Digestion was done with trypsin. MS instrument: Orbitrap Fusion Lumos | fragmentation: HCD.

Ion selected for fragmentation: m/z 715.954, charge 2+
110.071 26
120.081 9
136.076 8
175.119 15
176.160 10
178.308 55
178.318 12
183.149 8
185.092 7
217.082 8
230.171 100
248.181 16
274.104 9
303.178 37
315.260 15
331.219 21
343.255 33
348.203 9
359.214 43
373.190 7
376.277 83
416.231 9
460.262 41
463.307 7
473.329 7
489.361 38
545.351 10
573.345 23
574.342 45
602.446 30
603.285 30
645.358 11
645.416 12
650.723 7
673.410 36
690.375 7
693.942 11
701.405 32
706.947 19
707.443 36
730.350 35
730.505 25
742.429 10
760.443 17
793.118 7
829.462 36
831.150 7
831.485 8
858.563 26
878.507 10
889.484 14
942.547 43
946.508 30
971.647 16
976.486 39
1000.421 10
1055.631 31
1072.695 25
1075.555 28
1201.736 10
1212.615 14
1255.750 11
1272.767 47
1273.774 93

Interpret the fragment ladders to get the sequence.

For the precursor at m/z 715.954 in charge state 2+, the neutral mass is 1429.893 Da.

y series, C-terminal residue first, counted from water plus a proton (19.018):
y1 376.277: +357.259 = K(+229.16)
y2 489.361: +113.084 = L/I
y3 602.446: +113.085 = L/I
y4 730.505: +128.059 = Q
y5 858.563: +128.058 = Q
y6 971.647: +113.084 = L/I
y7 1072.695: +101.048 = T
The whole peptide (MH+) lies 358.21 above the last y ion, matching E with the terminal +229.16

b fragments, read from the N-terminus, starting with one proton (1.007):
b1 359.214: +358.207 = E with the terminal +229.16
b2 460.262: +101.048 = T
b3 573.345: +113.083 = L/I
b4 701.405: +128.060 = Q
b5 829.462: +128.057 = Q
b6 942.547: +113.085 = L/I
b7 1055.631: +113.084 = L/I
Between the last b ion and the whole peptide (MH+ - H2O): 357.26 = K(+229.16)

Matched peptide: (tmt)-ETIQQLLK(tmt). Calculated mass: 1429.891 Da. Note that the steps do not separate L from I.

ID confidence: secure
Peak assignments: intact tag at 230.17; a1 at 331.22; b1 at 359.21; y1 at 376.28; b2 at 460.26; y2 at 489.36; a3 at 545.35; b3 at 573.35; y3 at 602.45; b4 at 701.41; prec-H2O²⁺ at 706.95; prec-NH3²⁺ at 707.44; y4 at 730.51; b5 at 829.46; y5 at 858.56; b6 at 942.55; y6 at 971.65; b7 at 1055.63; y7 at 1072.70
Probably co-isolated: (tmt)-ISSGVSEGMTTGTPIHVFVPNTDQR [z=4] - y1 at 175.12; y2 at 303.18; b4 at 574.34; b5 at 673.41; y6 at 730.35; b6 at 760.44; b7 at 889.48; b8 at 946.51; y8 at 976.49; y9 at 1075.56; y10 at 1212.62